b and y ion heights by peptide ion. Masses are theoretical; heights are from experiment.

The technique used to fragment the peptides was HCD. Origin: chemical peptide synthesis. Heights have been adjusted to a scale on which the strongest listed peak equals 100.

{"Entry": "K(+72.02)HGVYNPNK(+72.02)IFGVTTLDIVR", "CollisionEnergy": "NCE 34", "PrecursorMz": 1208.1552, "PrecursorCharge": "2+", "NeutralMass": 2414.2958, "peak_mz": [175.119, 274.187, 338.182, 387.271, 395.204, 494.272, 502.298, 615.382, 617.364, 657.336, 716.430, 771.378, 817.478, 916.546, 973.568, 1120.636, 1182.590, 1233.720, 1295.674, 1433.836, 1644.932, 1758.975, 1922.038], "h": [23, 3, 100, 32, 47, 27, 5, 3, 3, 17, 6, 23, 12, 3, 15, 30, 3, 13, 3, 5, 48, 15, 15], "ion": ["y_1", "y_2", "b_2", "y_3", "b_3", "b_4", "y_4", "y_5", "y_11++", "b_5", "y_6", "b_6", "y_7", "y_8", "y_9", "y_10", "b_9", "y_11", "b_10", "y_12", "y_14", "y_15", "y_16"]}

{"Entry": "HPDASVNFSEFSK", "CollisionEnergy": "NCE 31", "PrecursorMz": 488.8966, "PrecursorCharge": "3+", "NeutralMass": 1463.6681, "peak_mz": [147.113, 234.145, 235.119, 299.148, 350.146, 361.167, 372.682, 381.213, 421.183, 508.215, 510.256, 597.288, 607.283, 721.326, 744.356, 858.399, 868.395, 957.468, 1084.469], "h": [60, 88, 38, 5, 7, 1, 7, 45, 21, 100, 31, 88, 26, 34, 52, 29, 4, 5, 1], "ion": ["y_1", "y_2", "b_2", "y_5++", "b_3", "b_7++", "y_6++", "y_3", "b_4", "b_5", "y_4", "y_5", "b_6", "b_7", "y_6", "y_7", "b_8", "y_8", "b_10"]}

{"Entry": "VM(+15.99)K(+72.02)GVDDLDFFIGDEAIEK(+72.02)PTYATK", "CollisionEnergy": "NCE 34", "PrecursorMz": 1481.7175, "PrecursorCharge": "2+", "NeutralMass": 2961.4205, "peak_mz": [247.111, 319.198, 447.227, 482.261, 504.249, 603.317, 680.361, 880.477, 1009.520, 1122.604, 1193.641, 1494.732, 1607.816], "h": [13, 5, 8, 16, 19, 8, 100, 31, 15, 10, 7, 32, 10], "ion": ["b_2", "y_3", "b_3", "y_4", "b_4", "b_5", "y_6", "y_7", "y_8", "y_9", "y_10", "y_13", "y_14"]}

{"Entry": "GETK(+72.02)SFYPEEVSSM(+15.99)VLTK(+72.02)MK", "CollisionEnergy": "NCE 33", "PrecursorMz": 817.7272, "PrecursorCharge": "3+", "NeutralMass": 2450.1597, "peak_mz": [147.113, 187.071, 278.153, 478.269, 579.317, 606.322, 692.401, 783.891, 791.470, 885.399, 1025.537, 1112.569, 1211.637], "h": [12, 5, 3, 5, 13, 35, 9, 5, 7, 6, 4, 12, 100], "ion": ["y_1", "b_2", "y_2", "y_3", "y_4", "y_10++", "y_5", "y_13++", "y_6", "b_7", "y_8", "y_9", "y_10"]}

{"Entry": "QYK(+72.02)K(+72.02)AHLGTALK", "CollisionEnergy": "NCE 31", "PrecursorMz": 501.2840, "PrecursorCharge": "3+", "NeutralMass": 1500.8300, "peak_mz": [147.113, 260.197, 292.129, 370.227, 405.745, 489.303, 492.245, 505.803, 507.274, 535.785, 602.387, 605.861, 678.370, 687.393, 739.446, 763.398, 810.483, 1242.648], "h": [100, 31, 4, 8, 14, 16, 9, 52, 1, 1, 25, 21, 6, 10, 6, 1, 3, 1], "ion": ["y_1", "y_2", "b_2", "y_7++", "y_8++", "y_5", "b_3", "y_9++", "b_7++", "b_8++", "y_6", "y_10++", "b_11++", "y_11++", "y_7", "b_5", "y_8", "b_10"]}

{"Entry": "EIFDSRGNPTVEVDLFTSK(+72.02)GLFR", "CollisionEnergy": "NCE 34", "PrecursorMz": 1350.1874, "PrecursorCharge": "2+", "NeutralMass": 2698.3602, "peak_mz": [175.119, 322.187, 492.293, 748.362, 779.441, 880.489, 919.427, 1098.076, 1140.641, 1255.668, 1345.638, 1354.737, 1483.779, 1559.734, 1780.948], "h": [56, 9, 11, 14, 13, 10, 30, 52, 100, 11, 12, 10, 11, 33, 19], "ion": ["y_1", "y_2", "y_4", "b_6", "y_6", "y_7", "b_8", "y_19++", "y_9", "y_10", "b_12", "y_11", "y_12", "b_14", "y_15"]}

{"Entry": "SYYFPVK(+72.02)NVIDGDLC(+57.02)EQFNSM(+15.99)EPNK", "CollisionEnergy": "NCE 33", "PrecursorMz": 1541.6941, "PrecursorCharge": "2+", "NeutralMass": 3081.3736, "peak_mz": [251.103, 261.156, 358.208, 414.166, 487.251, 634.286, 721.319, 835.361, 957.472, 982.430, 1110.488], "h": [100, 12, 70, 75, 16, 15, 24, 24, 12, 27, 20], "ion": ["b_2", "y_2", "y_3", "b_3", "y_4", "y_5", "y_6", "y_7", "b_7", "y_8", "y_9"]}

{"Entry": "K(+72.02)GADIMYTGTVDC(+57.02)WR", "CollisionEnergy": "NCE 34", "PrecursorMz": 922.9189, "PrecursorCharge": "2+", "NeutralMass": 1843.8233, "peak_mz": [175.119, 258.145, 329.182, 361.198, 426.202, 444.209, 557.293, 688.333, 851.397, 893.393, 1644.714], "h": [22, 36, 80, 9, 9, 100, 12, 6, 2, 10, 9], "ion": ["y_1", "b_2", "b_3", "y_2", "b_7++", "b_4", "b_5", "b_6", "b_7", "y_7", "y_14"]}

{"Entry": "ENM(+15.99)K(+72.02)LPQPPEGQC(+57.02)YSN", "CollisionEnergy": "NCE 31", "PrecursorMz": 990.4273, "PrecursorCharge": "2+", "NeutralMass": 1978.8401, "peak_mz": [133.061, 220.093, 244.093, 383.156, 391.128, 562.276, 591.244, 704.328, 801.381, 857.309, 929.440], "h": [17, 19, 11, 12, 64, 15, 74, 100, 7, 10, 33], "ion": ["y_1", "y_2", "b_2", "y_3", "b_3", "b_9++", "b_4", "b_5", "b_6", "y_7", "b_7"]}

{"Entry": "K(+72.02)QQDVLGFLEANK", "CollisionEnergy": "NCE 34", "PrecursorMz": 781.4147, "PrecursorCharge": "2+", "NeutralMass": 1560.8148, "peak_mz": [147.113, 261.156, 329.182, 332.193, 457.241, 461.235, 572.267, 574.320, 671.336, 721.388, 778.409, 784.420, 841.441, 891.493, 988.510, 990.562, 1105.589, 1233.647, 1361.706], "h": [18, 40, 100, 47, 24, 41, 35, 40, 9, 17, 79, 3, 7, 66, 7, 29, 43, 56, 9], "ion": ["y_1", "y_2", "b_2", "y_3", "b_3", "y_4", "b_4", "y_5", "b_5", "y_6", "y_7", "b_6", "b_7", "y_8", "b_8", "y_9", "y_10", "y_11", "y_12"]}

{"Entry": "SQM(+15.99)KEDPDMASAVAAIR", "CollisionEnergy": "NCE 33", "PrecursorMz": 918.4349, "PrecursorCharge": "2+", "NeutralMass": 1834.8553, "peak_mz": [175.119, 216.098, 359.240, 363.133, 430.277, 620.271, 687.415, 735.298, 758.452, 889.492, 1101.572, 1216.599, 1345.642], "h": [83, 60, 10, 12, 13, 11, 13, 18, 21, 21, 100, 33, 18], "ion": ["y_1", "b_2", "y_3", "b_3", "y_4", "b_5", "y_7", "b_6", "y_8", "y_9", "y_11", "y_12", "y_13"]}

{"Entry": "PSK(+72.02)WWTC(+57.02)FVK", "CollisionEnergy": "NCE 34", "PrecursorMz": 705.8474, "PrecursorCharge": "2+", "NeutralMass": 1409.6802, "peak_mz": [147.113, 185.092, 246.181, 379.187, 385.208, 393.250, 571.287, 757.367, 858.414], "h": [100, 40, 61, 9, 99, 46, 49, 24, 17], "ion": ["y_1", "b_2", "y_2", "b_5++", "b_3", "y_3", "b_4", "b_5", "b_6"]}

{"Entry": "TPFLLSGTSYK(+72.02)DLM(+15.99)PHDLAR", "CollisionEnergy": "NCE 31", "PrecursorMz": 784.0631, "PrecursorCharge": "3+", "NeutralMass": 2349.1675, "peak_mz": [175.119, 199.108, 246.156, 306.167, 346.176, 354.693, 359.240, 428.211, 459.260, 474.267, 484.753, 572.344, 611.326, 642.324, 659.376, 691.846, 708.379, 723.856, 748.388, 767.372, 846.406, 855.414, 889.923, 938.961, 946.465, 968.498, 996.475, 1003.007, 1083.525, 1283.641, 1382.684, 1446.705, 1495.768], "h": [46, 32, 8, 15, 67, 7, 25, 14, 51, 7, 1, 10, 26, 9, 3, 2, 100, 5, 7, 13, 16, 19, 12, 5, 11, 19, 5, 16, 22, 12, 10, 3, 1], "ion": ["y_1", "b_2", "y_2", "y_5++", "b_3", "y_6++", "y_3", "y_7++", "b_4", "y_4", "y_8++", "b_5", "y_5", "y_10++", "b_6", "b_12++", "y_6", "y_11++", "b_13++", "y_12++", "y_14++", "y_7", "y_15++", "b_16++", "y_16++", "y_8", "b_17++", "y_17++", "y_9", "y_10", "b_12", "y_11", "b_13"]}